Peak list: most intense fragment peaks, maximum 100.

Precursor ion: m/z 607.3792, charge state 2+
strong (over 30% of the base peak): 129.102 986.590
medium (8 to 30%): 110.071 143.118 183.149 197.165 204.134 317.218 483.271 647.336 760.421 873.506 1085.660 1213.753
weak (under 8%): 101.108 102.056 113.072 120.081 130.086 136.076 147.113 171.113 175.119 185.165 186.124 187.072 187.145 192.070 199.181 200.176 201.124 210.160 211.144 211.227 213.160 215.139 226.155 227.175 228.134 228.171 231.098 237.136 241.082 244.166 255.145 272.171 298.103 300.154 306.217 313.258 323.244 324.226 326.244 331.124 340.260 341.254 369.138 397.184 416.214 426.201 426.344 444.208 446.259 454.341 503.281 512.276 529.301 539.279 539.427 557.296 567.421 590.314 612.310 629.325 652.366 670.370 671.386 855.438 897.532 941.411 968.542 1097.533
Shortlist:
  KVLLLGSGELGK [99%]
Mods: none; Precursor mass error: -0.3 ppm; Intensity explained: 76%; Backbone bonds with an ion: 11 of 11; From protein: Formate-dependent phosphoribosylglycinamide formyltransferase (purT, P39771); Taxon: Bacillus subtilis; Order not shown by the fragments: none
Fragment matches:
ion	m/z
y1	147.113
y2	204.134
y3	317.218
y4	446.259
y5	503.281
y6	590.314
y7	647.336
y8	760.421
y9	873.506
y10	986.590
y11	1085.660
b2	228.171
b3	341.254
b4	454.341
b5	567.421
b9	897.532
y1-18	129.102
y1-17	130.086
y2-18	186.124
y7-18	629.325
b2-18	210.160
b2-17	211.144
b3-18	323.244
b3-17	324.226
a1	101.108
a2	200.176
a3	313.258
a4	426.344
a5	539.427
prec	1213.753
LG-28 internal	143.118
LG internal	171.113
VL-28 internal	185.165
GE internal	187.072
LL-28 internal	199.181
VL internal	213.160
LL internal	227.175
GEL internal	300.154
VLL internal	326.244
GSGE internal	331.124
LLL internal	340.260
immonium E	102.056

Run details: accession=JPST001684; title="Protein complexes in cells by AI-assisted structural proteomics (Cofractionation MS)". Species sampled: Bacillus subtilis subsp. subtilis str. 168. Sample conditions: strain: 168. The peptides come from proteins digested with trypsin. Analysis was carried out on Q Exactive.